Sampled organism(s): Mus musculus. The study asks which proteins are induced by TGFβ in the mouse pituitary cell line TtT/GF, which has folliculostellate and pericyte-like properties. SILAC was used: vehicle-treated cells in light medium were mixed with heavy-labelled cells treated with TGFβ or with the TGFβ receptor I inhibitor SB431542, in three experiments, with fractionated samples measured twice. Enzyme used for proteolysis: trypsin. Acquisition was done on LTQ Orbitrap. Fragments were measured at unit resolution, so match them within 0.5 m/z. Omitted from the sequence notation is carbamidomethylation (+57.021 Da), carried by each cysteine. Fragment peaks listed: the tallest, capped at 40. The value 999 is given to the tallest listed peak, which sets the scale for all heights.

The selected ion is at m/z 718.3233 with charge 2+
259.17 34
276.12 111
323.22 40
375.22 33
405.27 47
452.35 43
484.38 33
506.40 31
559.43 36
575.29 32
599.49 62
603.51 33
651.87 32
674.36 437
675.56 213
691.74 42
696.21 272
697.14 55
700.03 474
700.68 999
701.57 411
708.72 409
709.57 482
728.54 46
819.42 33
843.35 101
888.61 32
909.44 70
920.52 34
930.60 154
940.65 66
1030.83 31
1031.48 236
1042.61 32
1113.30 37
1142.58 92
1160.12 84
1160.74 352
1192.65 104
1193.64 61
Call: FQETSDEFEAAR[+6.0201] (prob. 99%)
Formula: C55[13C]6H88N16O24 | Calculated monoisotopic mass: 1434.6359 Da | Share of listed intensity explained: 32% | Backbone bonds with an ion: 8 of 11 | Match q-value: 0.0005 | Source protein: Structural maintenance of chromosomes protein 1A (Smc1a, Q9CU62) | Residues: 1038-1049 | Organism: Mus musculus
Explained peaks: 259.17 -> b2-NH3, 276.12 -> b2, 323.22 -> y3, 405.27 -> b3, 452.35 -> y4, 506.40 -> b4, 575.29 -> b5-H2O, 599.49 -> y5, 709.57 -> p-H2O++, 728.54 -> y6, 819.42 -> b7-H2O, 843.35 -> y7, 930.60 -> y8, 1031.48 -> y9, 1142.58 -> y10-H2O, 1160.74 -> y10